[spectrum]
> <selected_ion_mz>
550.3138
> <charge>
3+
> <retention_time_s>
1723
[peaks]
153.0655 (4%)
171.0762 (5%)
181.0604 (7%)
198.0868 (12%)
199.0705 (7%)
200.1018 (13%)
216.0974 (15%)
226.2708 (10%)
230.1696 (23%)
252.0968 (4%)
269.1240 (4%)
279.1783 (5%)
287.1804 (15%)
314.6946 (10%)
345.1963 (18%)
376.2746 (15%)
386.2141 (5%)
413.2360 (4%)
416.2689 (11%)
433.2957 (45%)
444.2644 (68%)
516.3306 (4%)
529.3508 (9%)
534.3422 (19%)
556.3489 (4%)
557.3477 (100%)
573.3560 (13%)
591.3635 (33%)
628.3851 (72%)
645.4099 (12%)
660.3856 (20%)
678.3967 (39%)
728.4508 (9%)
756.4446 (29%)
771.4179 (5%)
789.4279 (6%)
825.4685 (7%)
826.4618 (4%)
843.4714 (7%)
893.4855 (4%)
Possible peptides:
1) (tmt)-DVIAQSQSGTGK(tmt) [99%]
Elemental formula: C64[13C]8H123N17[15N]2O24
Mass error: -0.1 ppm
Cleavages seen: 11 of 11
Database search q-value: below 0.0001
Taxon: Homo sapiens
Measured neutral mass: 1647.920 Da
Residues whose order the peaks leave open: none
Interpreted peaks:
198.0868: int(QS-H2O)
200.1018: int(AQ)
216.0974: int(QS)
230.1696: tag ion
287.1804: y(4)-H2O++
345.1963: b(1)
376.2746: y(1)
416.2689: a(2)
433.2957: y(2)
444.2644: b(2)
516.3306: y(3)-H2O
529.3508: a(3)
534.3422: y(3)
557.3477: b(3)
573.3560: y(4)-H2O
591.3635: y(4)
628.3851: b(4)
660.3856: y(5)-H2O
678.3967: y(5)
728.4508: a(5)
756.4446: b(5)
789.4279: y(6)-NH3
825.4685: b(6)-H2O
843.4714: b(6)
893.4855: y(7)

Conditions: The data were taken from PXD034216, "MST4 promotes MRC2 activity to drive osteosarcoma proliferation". The sample material stems from Homo sapiens. The sample: strain: SaOS-2; material: osteosarcoma cells; tmt mix: MST4 overexpression and empty vector control, three replicates each. The protease here was trypsin. The instrument in this experiment was Orbitrap Fusion; ions were fragmented by HCD.